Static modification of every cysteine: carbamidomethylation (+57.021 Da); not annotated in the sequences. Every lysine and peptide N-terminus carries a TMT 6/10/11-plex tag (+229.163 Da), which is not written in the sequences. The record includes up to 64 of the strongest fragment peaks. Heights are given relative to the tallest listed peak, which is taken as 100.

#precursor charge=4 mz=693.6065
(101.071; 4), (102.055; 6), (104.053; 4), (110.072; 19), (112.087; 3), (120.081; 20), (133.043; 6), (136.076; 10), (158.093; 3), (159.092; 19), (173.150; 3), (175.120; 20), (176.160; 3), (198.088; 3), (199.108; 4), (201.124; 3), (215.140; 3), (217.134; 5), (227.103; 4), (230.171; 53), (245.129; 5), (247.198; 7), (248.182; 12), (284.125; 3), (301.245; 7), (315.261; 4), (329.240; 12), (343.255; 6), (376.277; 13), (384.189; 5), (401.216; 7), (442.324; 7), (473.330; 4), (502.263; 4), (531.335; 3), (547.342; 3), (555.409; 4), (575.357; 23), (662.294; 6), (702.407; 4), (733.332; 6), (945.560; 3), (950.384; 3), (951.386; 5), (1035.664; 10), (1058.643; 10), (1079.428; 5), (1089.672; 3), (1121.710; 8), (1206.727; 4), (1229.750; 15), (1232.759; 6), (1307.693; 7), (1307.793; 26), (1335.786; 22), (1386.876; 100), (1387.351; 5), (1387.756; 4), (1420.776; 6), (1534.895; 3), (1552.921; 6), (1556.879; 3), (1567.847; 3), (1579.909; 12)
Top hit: ISTFKNWPFLEGCACTPER (0.99)
Modified residues: only the fixed ones
Molecular formula: C119[13C]8H193N29[15N]2O34S2
Monoisotopic mass: 2770.3977 Da
Error: -0.3 ppm
Matched intensity: 45%
Bonds covered: 13 of 18
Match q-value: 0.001
Protein: Baculoviral IAP repeat-containing protein 5 (BIRC5, O15392)
Position in protein: 19-37
Measured neutral mass: 2770.397 Da
Ion assignments: 102.055 immonium E | 112.087 immonium R-NH3 | 120.081 immonium F | 133.043 immonium C(cam) | 158.093 y1-NH3 | 159.092 immonium W | 175.120 y1 | 230.171 cleaved tag | 315.261 a1 | 343.255 b1 | 384.189 y3-NH3 | 401.216 y3 | 502.263 y4 | 531.335 b3 | 575.357 b6^2 | 662.294 y5 | 733.332 y6 | 950.384 y8 | 1035.664 b5 | 1079.428 y9 | 1307.793 a7 | 1335.786 b7 | 1579.909 b9

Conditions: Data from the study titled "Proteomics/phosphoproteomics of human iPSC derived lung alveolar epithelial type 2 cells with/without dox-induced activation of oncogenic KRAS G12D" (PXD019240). Sample: Homo sapiens. The protease used was trypsin. These spectra were measured on Q Exactive HF-X. Charge deconvolution was applied to those fragments whose charge was readable.